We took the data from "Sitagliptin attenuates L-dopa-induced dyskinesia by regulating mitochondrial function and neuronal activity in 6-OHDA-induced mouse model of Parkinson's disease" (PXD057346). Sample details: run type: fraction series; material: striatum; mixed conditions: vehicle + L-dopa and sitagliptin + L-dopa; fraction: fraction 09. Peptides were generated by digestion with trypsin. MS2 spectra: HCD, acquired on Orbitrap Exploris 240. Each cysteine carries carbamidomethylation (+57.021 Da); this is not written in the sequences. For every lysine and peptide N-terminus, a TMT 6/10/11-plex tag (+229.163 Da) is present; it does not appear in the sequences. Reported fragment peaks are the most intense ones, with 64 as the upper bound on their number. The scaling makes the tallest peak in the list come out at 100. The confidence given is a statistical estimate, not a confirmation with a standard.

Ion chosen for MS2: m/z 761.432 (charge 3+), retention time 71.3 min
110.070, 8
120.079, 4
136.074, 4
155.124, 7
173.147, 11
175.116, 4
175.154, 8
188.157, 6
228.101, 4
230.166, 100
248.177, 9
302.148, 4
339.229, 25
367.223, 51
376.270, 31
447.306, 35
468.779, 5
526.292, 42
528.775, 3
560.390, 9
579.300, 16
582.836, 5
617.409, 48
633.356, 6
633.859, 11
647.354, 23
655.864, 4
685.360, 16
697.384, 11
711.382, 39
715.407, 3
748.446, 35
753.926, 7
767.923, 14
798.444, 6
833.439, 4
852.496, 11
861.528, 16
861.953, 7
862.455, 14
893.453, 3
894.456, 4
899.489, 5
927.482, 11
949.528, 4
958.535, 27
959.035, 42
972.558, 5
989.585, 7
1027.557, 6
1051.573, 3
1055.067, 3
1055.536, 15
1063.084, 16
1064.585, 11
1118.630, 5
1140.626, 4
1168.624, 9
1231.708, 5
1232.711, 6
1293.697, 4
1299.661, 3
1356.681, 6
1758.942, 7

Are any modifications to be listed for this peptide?
No, nothing to report.

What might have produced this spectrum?
HPDKDLEQLMGIAK
Assignment confidence: 99%

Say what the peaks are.
imm. H: 110.070
intact tag: 230.166
int(LMG): 302.148
a1: 339.229
b1: 367.223
y1: 376.270
y2: 447.306
b4(2+): 468.779
b5(2+): 526.292
y3: 560.390
b3: 579.300
b6(2+): 582.836
y4: 617.409
b7(2+): 647.354
int(PDKD): 685.360
b8(2+): 711.382
int(KDLE): 715.407
y5: 748.446
b9(2+): 767.923
int(PDKDL): 798.444
b10(2+): 833.439
y11(2+): 852.496
y6: 861.528
b11(2+): 861.953
b11(2+) isotope: 862.455
int(PDKDLE): 927.482
y13-H2O(2+): 949.528
y13(2+): 958.535
y13(2+) isotope: 959.035
y7-NH3: 972.558
y7: 989.585
b5: 1051.573
y8: 1118.630
y9: 1231.708
y9 isotope: 1232.711
b7: 1293.697

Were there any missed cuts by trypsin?
The peptide has 1, after K4.

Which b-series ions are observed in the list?
b1, b3, b4, b5, b6, b7, b8, b9, b10 and b11.

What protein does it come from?
Sodium/calcium exchanger 2 (Slc8a2, Q8K596), residues 326 to 339 (shared; other genes: 1).

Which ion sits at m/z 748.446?
That peak, m/z 748.446, is y5: the last 5 residues (MGIAK), charge 1+.